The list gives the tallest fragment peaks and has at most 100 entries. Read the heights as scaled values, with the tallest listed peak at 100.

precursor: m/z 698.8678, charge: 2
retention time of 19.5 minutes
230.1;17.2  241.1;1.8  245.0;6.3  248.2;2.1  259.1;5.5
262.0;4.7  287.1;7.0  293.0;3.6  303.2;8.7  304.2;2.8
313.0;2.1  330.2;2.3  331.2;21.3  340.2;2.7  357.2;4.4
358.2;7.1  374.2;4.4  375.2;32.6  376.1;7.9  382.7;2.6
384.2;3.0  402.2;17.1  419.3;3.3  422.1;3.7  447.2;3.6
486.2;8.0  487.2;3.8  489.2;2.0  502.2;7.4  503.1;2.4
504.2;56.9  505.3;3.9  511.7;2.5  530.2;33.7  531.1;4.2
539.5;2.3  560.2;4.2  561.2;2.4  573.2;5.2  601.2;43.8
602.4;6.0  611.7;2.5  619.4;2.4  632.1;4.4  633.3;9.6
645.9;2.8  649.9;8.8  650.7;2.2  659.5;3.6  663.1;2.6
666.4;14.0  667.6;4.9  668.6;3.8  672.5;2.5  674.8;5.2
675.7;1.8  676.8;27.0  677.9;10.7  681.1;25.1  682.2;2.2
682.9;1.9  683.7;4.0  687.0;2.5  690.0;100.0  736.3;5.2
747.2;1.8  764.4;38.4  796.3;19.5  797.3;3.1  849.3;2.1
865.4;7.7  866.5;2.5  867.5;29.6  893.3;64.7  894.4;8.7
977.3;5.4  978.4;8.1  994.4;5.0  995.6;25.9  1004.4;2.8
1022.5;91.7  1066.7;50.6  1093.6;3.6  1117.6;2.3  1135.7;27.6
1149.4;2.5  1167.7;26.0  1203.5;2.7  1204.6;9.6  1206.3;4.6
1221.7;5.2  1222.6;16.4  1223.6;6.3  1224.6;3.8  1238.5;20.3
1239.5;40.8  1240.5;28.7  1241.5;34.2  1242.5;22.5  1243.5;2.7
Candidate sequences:
1. [+229.1629]-TAQAYEELSR 99%
Modified residues: a TMT 6/10/11-plex tag on the N-terminus
Chemical formula: C57[13C]4H98N15[15N]O21
Calculated mass: 1395.7197 Da
Error: +1.0 ppm
Explained intensity: 64%
Cleavages seen: 9 of 9
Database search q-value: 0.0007
Protein match: Piezo-type mechanosensitive ion channel component 1 (PIEZO1, Q92508)
Residues: 2236-2245
Observed mass: 1395.721 Da
Stretches of unproven order: none
Fragment ions: 262.0 y2 | 303.2 a1 | 331.2 b1 | 357.2 y3-18 | 358.2 y3-17 | 374.2 a2 | 375.2 y3 | 376.1 y3 M+1 | 384.2 b2-18 | 402.2 b2 | 486.2 y4-18 | 502.2 a3 | 504.2 y4 | 505.3 y4 M+1 | 530.2 b3 | 531.1 b3 M+1 | 573.2 a4 | 601.2 b4 | 602.4 b4 M+1 | 633.3 y5 | 690.0 prec-18^2 | 747.2 b5-17 | 764.4 b5 | 796.3 y6 | 797.3 y6 M+1 | 867.5 y7 | 893.3 b6 | 894.4 b6 M+1 | 978.4 y8-17 | 995.6 y8 | 1004.4 b7-18 | 1022.5 b7 | 1066.7 y9 | 1117.6 b8-18 | 1135.7 b8 | 1204.6 b9-18 | 1222.6 b9 | 1223.6 b9 M+1

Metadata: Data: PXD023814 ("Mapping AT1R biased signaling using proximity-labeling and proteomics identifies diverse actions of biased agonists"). Biological source: Homo sapiens. Doxycycline-induced AT1R-APEX cells, biotin-phenol/H2O2 labeling, TCA precipitation, streptavidin enrichment, LysC/trypsin on-bead digestion, SL-TMT labeling and pooling, Sep-Pak C18; Orbitrap Fusion / Fusion Lumos LC-MS/MS. The sample: material: cells (streptavidin-enriched proximity-labeled proteins); genotype: doxycycline-inducible AT1R-APEX overexpression; extract: biotin-streptavidin enrichment; method: TMT multiplexed labeling, Orbitrap. Protease used: trypsin. Peptide fragmentation: CID. Fragments were measured at unit resolution, so match them within 0.5 m/z.